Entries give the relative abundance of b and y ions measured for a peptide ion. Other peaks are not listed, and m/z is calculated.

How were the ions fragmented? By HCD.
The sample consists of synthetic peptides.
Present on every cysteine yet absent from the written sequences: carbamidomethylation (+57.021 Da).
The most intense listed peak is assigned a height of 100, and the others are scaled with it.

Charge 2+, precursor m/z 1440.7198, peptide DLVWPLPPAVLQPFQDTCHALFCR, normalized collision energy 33
175.119 30 y1
229.118 100 b2
328.187 84 b3
482.218 30 y3
514.266 31 b4
595.302 23 y4
611.319 34 b5
1064.476 26 y8
1079.022 76 y18 2+
1551.683 80 y12
1679.742 22 y13

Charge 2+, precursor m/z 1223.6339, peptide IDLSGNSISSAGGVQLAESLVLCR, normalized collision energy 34
175.119 73 y1
229.118 28 b2
335.150 29 y2
448.234 56 y3
547.302 31 y4
747.418 36 y6
876.461 41 y7
947.498 44 y8
1344.730 31 y12
1401.752 67 y13
1472.789 43 y14
1559.821 39 y15
1646.853 100 y16

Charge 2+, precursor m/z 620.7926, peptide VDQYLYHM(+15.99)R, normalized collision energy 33
175.119 72 y1
215.103 52 b2
343.161 55 b3
459.213 57 y3
622.277 100 y4
735.361 92 y5
898.424 59 y6

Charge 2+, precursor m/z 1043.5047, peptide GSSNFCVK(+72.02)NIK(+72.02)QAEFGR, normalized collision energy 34
175.119 50 y1
232.140 27 y2
346.136 8 b4
379.209 42 y3
493.204 21 b5
508.251 20 y4
579.289 42 y5
707.347 35 y6
907.463 100 y7
1020.547 34 y8
1134.590 96 y9
1334.706 96 y10
1433.775 44 y11

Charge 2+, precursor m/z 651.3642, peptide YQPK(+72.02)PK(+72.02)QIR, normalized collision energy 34
175.119 10 y1
288.203 1 y2
292.129 11 b2
357.219 4 y5 2+
416.262 2 y3
457.277 3 y6 2+
505.803 29 y7 2+
713.430 49 y5
913.547 3 y6
1010.599 100 y7

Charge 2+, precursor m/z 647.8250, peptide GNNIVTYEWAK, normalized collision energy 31
147.113 51 y1
172.072 64 b2
218.150 18 y2
286.115 79 b3
399.195 21 y6 2+
399.199 21 b4
404.229 29 y3
505.271 3 y8 2+
533.272 32 y4
599.315 9 b6
696.335 21 y5
762.378 4 b7
797.383 87 y6
896.451 100 y7
1009.535 20 y8
1077.500 1 b9
1123.578 29 y9

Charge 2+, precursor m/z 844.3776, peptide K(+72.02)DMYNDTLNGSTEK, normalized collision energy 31
147.113 12 y1
276.155 6 y2
316.150 100 b2
377.203 10 y3
447.191 78 b3
464.235 13 y4
521.257 30 y5
610.254 6 b4
635.299 35 y6
724.297 3 b5
744.320 1 y13 2+
748.384 12 y7
839.324 3 b6
849.431 20 y8
940.372 2 b7
964.458 20 y9
1078.501 48 y10
1167.499 1 b9
1224.520 7 b10
1241.564 33 y11
1372.605 15 y12
1487.632 7 y13

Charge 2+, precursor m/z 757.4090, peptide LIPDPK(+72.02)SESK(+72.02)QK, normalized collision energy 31
147.113 11 y1
227.175 10 b2
275.171 6 y2
475.287 3 y3
489.759 3 y7 2+
520.269 1 b9 2+
538.285 100 y8 2+
562.320 7 y4
595.799 7 y9 2+
644.325 55 y10 2+
691.362 4 y5
700.867 4 y11 2+
736.424 1 b6
778.394 15 y6
978.510 6 y7
1075.563 32 y8
1190.590 4 y9
1287.643 20 y10

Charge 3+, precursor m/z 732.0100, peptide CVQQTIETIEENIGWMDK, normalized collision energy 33
147.113 29 y1
260.106 16 b2
262.140 63 y2
388.165 31 b3
393.180 56 y3
516.224 23 b4
579.260 31 y4
617.271 42 b5
636.281 100 y5
730.355 14 b6
749.365 25 y6
859.398 31 b7
863.408 30 y7
992.451 44 y8
1121.493 76 y9
1234.577 17 y10

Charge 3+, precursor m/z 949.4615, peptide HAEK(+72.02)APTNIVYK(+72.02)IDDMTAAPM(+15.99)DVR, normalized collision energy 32
175.119 35 y1
195.111 1 y3 2+
209.103 6 b2
274.187 53 y2
317.155 5 y5 2+
338.146 3 b3
388.192 3 y7 2+
389.214 4 y3
404.203 1 b7 2+
461.225 12 b8 2+
517.767 26 b9 2+
536.250 2 y4
538.262 12 b4
567.301 15 b10 2+
609.299 55 b5
619.263 2 y11 2+
633.302 100 y5
648.833 7 b11 2+
704.340 42 y6
748.891 15 b12 2+
775.377 29 y7
805.433 5 b13 2+
857.395 3 y14 2+
876.424 28 y8
921.442 19 b8
1007.465 15 y9
1034.526 31 b9
1107.541 6 b19 2+
1122.492 10 y10
1133.595 65 b10
1237.519 41 y11
1296.658 27 b11
1350.603 12 y12
1496.774 10 b12
1713.782 2 y14

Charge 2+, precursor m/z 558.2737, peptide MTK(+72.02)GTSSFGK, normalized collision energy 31
147.113 26 y1
204.134 22 y2
233.095 17 b2
263.137 4 y5 2+
342.172 1 y7 2+
351.203 17 y3
383.176 1 b7 2+
433.212 9 b3
438.235 9 y4
442.230 21 y8 2+
492.753 18 y9 2+
525.267 17 y5
591.281 3 b5
626.314 12 y6
683.336 100 y7
883.452 55 y8
912.413 1 b8
984.500 20 y9

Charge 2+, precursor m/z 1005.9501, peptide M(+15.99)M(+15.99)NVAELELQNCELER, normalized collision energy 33
175.119 100 y1
295.078 37 b2
409.121 45 b3
508.189 51 b4